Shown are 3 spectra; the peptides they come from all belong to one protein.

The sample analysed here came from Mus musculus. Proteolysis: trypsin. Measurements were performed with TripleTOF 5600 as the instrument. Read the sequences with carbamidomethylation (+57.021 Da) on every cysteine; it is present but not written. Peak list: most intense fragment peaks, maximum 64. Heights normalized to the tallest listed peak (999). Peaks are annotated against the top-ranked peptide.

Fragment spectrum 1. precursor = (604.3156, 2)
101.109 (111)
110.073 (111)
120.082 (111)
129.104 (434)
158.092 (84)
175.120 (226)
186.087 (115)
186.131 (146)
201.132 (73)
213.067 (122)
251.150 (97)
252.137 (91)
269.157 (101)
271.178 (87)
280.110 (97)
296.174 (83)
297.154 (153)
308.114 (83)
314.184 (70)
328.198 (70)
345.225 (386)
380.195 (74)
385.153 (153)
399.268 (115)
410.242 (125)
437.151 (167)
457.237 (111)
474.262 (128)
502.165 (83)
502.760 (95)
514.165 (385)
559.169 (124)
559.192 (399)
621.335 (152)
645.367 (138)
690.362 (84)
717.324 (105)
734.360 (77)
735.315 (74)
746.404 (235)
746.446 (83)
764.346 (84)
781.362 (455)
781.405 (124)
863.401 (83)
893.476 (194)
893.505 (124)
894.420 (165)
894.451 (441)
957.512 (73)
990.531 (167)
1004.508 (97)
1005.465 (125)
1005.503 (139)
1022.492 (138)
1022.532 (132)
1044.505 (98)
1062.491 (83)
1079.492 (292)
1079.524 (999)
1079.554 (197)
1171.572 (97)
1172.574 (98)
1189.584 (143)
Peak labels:
mz,ion
175.120,y(1) +R
345.225,y(3) +GL
474.262,y(4) +E
621.335,y(5) +F
781.362,y(6) +C
894.451,y(7) +L
1022.492,y(8) +Q
1079.524,y(9) +G
314.184,b(3) +KGQ
734.360,b(6) +LCF
863.401,b(7) +E
158.092,y(1)-NH3
271.178,y(2)-NH3
328.198,y(3)-NH3
457.237,y(4)-NH3
764.346,y(6)-NH3
1004.508,y(8)-H2O
1005.465,y(8)-NH3
502.760,y(8)-H2O²⁺
1062.491,y(9)-NH3
296.174,b(3)-H2O
297.154,b(3)-NH3
410.242,b(4)-NH3
717.324,b(6)-NH3
101.109,a(1)
186.087,internal GQ
120.082,Imm-F
Candidates:
  KGQLCFEGLR, 0.99

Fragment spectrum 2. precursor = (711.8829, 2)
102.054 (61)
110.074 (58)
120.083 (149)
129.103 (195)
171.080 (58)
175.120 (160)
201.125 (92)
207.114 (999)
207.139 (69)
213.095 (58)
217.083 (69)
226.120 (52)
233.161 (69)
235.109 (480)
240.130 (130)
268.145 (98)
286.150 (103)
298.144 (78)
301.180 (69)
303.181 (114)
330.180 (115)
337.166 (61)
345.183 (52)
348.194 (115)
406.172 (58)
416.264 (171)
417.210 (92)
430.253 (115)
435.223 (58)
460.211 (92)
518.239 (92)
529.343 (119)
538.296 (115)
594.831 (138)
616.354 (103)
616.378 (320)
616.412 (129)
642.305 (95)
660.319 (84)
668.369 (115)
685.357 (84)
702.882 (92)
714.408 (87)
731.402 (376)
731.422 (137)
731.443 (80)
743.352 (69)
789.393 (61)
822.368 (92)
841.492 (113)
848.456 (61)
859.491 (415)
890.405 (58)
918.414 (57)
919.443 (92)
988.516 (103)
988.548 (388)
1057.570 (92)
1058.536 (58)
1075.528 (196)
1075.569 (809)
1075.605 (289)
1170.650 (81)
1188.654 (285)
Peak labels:
mz,ion
175.120,y(1) +R
303.181,y(2) +Q
416.264,y(3) +L
529.343,y(4) +L
616.378,y(5) +S
731.402,y(6) +D
859.491,y(7) +K
430.253,y(7)²⁺
988.548,y(8) +E
1075.569,y(9) +S
538.296,y(9)²⁺
1188.654,y(10) +L
594.831,y(10)²⁺
668.369,y(11)²⁺ +F
235.109,b(2) +SF
348.194,b(3) +L
435.223,b(4) +S
286.150,y(2)-NH3
841.492,y(7)-H2O
1057.570,y(9)-H2O
1058.536,y(9)-NH3
1170.650,y(10)-H2O
330.180,b(3)-H2O
417.210,b(4)-H2O
789.393,b(7)-H2O
207.114,a(2)
702.882,precursor-H2O²⁺
201.125,internal LS
217.083,internal SE
102.054,Imm-E
120.083,Imm-F
Candidates:
  SFLSEKDSLLQR, 0.99

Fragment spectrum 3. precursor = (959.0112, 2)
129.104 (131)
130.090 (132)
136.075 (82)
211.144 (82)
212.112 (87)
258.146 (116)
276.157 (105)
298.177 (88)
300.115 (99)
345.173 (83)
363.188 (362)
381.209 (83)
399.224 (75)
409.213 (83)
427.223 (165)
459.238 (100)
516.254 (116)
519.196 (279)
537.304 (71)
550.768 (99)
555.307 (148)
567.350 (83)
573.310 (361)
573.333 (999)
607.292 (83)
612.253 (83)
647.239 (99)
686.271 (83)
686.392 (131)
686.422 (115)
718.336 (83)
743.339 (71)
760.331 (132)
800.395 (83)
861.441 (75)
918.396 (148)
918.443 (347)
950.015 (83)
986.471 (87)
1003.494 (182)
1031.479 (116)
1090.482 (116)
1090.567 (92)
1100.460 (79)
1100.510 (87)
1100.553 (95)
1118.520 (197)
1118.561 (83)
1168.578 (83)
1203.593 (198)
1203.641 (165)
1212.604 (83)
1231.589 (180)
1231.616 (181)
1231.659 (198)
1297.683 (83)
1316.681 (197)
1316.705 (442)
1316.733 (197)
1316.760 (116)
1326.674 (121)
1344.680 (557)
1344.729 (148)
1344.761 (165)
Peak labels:
mz,ion
276.157,y(2) +EK
363.188,y(3) +S
573.333,y(5) +PL
686.422,y(6) +L
519.196,b(4)
760.331,b(6) +QL
918.396,b(8) +TG
1031.479,b(9) +L
516.254,b(9)²⁺
1118.520,b(10) +S
1231.616,b(11) +L
1344.680,b(12) +L
258.146,y(2)-H2O
345.173,y(3)-H2O
459.238,y(4)-NH3
555.307,y(5)-H2O
300.115,b(2)-NH3
1100.510,b(10)-H2O
550.768,b(10)-H2O²⁺
607.292,b(11)-H2O²⁺
1326.674,b(12)-H2O
1003.494,a(9)
1316.705,a(12)
950.015,precursor-H2O²⁺
211.144,internal LP
298.177,internal PLS
Candidates:
  CRSDQLTGLSLLPLSEK, 0.99

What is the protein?
Plectin (Plec, Q9QXS1).